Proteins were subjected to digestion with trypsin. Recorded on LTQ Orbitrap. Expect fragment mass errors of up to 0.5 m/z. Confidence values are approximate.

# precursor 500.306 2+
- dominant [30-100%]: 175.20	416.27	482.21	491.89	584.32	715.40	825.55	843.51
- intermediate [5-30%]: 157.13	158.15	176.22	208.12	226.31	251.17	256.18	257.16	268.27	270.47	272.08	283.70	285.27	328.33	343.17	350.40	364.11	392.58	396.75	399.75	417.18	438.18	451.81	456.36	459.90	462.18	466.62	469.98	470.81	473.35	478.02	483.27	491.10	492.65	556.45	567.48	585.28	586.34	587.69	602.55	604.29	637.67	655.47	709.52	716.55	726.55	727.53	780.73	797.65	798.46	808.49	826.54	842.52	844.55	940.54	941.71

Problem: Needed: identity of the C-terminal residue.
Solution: R (arginine).

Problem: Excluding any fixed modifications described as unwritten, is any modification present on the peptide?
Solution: Modifications to report: none.

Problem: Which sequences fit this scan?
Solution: RKLGEAAVR
Reliability: almost certain

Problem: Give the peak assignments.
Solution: 157.13 = y1-H2O, 175.20 = y1, 256.18 = y2-H2O, 257.16 = a2 or y2-NH3, 268.27 = b2-NH3, 285.27 = b2, 416.27 = y4, 417.18 = y4 13C, 556.45 = a5, 584.32 = b5, 655.47 = b6, 709.52 = b7-NH3, 715.40 = y7, 716.55 = y7 13C, 726.55 = b7, 808.49 = b8-NH3, 825.55 = b8, 843.51 = y8, 844.55 = y8 13C